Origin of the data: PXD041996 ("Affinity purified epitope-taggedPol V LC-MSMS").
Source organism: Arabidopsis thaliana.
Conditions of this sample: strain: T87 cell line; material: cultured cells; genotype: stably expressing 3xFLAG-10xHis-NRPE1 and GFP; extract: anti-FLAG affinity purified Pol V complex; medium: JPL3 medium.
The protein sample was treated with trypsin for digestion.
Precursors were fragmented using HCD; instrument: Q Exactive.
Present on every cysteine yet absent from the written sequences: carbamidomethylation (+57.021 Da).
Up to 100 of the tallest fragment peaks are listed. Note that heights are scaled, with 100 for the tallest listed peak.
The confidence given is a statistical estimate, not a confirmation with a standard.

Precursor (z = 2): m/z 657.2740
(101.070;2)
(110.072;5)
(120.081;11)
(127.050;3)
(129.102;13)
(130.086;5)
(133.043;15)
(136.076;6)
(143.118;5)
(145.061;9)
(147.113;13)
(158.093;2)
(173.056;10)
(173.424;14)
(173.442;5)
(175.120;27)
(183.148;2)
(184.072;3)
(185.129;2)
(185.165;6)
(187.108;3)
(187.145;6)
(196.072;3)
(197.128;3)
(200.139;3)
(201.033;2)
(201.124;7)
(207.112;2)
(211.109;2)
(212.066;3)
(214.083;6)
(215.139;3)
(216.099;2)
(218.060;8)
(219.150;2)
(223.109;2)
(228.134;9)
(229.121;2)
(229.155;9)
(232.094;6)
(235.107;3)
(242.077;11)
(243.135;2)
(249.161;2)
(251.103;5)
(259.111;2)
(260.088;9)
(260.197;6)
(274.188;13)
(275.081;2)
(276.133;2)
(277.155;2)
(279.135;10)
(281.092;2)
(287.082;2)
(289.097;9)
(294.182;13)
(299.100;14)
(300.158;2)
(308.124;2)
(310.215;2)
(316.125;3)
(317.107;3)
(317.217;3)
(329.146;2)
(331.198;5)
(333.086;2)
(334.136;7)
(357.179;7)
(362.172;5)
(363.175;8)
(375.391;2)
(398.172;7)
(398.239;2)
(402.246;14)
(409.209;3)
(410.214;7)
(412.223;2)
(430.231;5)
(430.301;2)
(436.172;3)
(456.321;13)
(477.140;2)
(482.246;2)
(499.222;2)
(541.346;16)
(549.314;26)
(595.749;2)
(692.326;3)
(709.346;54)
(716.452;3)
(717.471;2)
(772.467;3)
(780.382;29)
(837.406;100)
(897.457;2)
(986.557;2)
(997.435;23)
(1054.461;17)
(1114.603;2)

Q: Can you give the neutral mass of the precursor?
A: Applying (m/z − 1.00728) × 2 yields 1312.533 Da.

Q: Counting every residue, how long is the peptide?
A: Length: 12 residues.

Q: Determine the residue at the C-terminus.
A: That is arginine (R).

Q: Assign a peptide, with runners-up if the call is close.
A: DGSGCGACFQVR - 99%

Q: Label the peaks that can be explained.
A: 175.120 is y1; 274.188 is y2; 402.246 is y3; 549.314 is y4; 709.346 is y5; 780.382 is y6; 837.406 is y7; 997.435 is y8; 499.222 is y8^2; 1054.461 is y9; 173.056 is b2; 260.088 is b3; 317.107 is b4; 477.140 is b5; 158.093 is y1-NH3; 692.326 is y5-NH3; 242.077 is b3-H2O; 299.100 is b4-H2O; 145.061 is a2; 232.094 is a3; 200.139 is int. QV-CO; 218.060 is int. GC; 228.134 is int. QV; 275.081 is int. GCG; 276.133 is int. FQ; 289.097 is int. CGA; 101.070 is imm(Q); 120.081 is imm(F); 133.043 is imm(C(cam))

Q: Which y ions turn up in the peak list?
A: y1, y2, y3, y4, y5, y6, y7, y8 and y9.

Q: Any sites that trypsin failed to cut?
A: No site was missed.

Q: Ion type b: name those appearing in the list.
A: b2, b3, b4 and b5.

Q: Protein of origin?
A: Expansin-like A2 (EXLA2, Q9SVE5), residues 69 to 80 (shared; other genes: 1).